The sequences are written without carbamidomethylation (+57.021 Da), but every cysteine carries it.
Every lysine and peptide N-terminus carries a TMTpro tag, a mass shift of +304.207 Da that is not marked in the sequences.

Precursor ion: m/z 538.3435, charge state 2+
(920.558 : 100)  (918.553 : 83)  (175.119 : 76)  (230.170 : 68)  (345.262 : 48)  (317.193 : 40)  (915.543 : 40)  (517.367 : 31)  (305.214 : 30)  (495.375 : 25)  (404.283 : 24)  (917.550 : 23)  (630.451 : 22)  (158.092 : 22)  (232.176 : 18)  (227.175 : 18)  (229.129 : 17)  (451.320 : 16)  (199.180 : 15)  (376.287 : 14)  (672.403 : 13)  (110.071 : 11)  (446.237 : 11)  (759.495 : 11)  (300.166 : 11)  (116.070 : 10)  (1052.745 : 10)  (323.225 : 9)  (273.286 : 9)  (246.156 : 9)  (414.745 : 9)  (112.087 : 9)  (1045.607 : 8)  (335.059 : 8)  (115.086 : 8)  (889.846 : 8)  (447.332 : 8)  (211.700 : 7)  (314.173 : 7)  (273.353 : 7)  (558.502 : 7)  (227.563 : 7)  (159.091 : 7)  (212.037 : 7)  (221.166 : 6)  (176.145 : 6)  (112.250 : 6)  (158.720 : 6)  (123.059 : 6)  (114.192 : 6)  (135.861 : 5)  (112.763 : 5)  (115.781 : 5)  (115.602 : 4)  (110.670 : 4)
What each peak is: 175.119 -> y(1)+ +R | 246.156 -> y(2)+ +A | 317.193 -> y(3)+ +A | 446.237 -> y(4)+ +E | 672.403 -> y(6)+ +LL | 404.283 -> b(1)+ +V | 517.367 -> b(2)+ +L | 630.451 -> b(3)+ +L | 759.495 -> b(4)+ +E | 158.092 -> y(1)-NH3+ | 229.129 -> y(2)-NH3+ | 300.166 -> y(3)-NH3+ | 376.287 -> a(1)+ | 314.173 -> internal-LEA | 112.087 -> immonium R-NH3 | 305.214 -> whole tag
Peptide call: VLLEAAR (prob. 0.75) / VLIEAAR (prob. 0.20)
The sequence fits with Ile and with Leu.
Measured neutral mass: 1074.672 Da

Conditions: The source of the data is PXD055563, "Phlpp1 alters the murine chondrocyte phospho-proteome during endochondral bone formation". In terms of species, the sample is from Mus musculus. Cleaved with trypsin. Spectra were acquired on Orbitrap Fusion Lumos.